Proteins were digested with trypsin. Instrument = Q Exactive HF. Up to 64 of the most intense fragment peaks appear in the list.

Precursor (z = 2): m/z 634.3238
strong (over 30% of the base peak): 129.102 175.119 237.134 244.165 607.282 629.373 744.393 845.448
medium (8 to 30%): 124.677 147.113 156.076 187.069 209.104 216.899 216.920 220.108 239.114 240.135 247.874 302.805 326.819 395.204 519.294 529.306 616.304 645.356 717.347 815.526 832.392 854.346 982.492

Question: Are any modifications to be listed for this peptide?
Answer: No modifications to list.

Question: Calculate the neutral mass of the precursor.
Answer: The calculation (m/z − 1.00728) × 2 returns 1266.633 Da.

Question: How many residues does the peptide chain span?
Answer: 12 residues long.

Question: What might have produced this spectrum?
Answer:
1. ADVHTDATGRPK: 99%

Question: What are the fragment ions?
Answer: 129.10 y1-H2O, 147.11 y1, 187.07 b2, 244.17 y2, 629.37 y6, 744.39 y7, 845.45 y8, 982.49 y9

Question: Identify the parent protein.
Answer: RRM domain-containing protein (AnigIFM63604_010546, A0A9W6E5E3, Aspergillus niger), residues 273 to 284 (not unique: other genes encoding it, 8).